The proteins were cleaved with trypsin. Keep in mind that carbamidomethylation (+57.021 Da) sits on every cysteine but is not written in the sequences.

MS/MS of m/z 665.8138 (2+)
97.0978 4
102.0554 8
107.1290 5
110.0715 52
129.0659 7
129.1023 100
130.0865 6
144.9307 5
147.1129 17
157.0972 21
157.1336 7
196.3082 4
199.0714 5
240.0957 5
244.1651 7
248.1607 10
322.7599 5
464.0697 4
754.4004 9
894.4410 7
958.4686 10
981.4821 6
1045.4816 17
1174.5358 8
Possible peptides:
* GVESGM[+15.9949]TEYITK (very high)
Mods: oxidation on M6; Mass error: +0.6 ppm; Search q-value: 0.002; Protein match: Sensor histidine kinase CheAY (cheAY, O25153); Organism: Helicobacter pylori; Measured neutral mass: 1329.613 Da; Order not shown by the fragments: G1-V2, G5-M6, T7-I10
Marked peaks: a2+ at 129.1023; b2+ at 157.0972; y9+ at 1045.4816; y1+ at 147.1129; y2+ at 248.1607; y8+ at 958.4686; y6+ at 754.4004; y10+ at 1174.5358; imm E at 102.0554; y1-NH3+ at 130.0865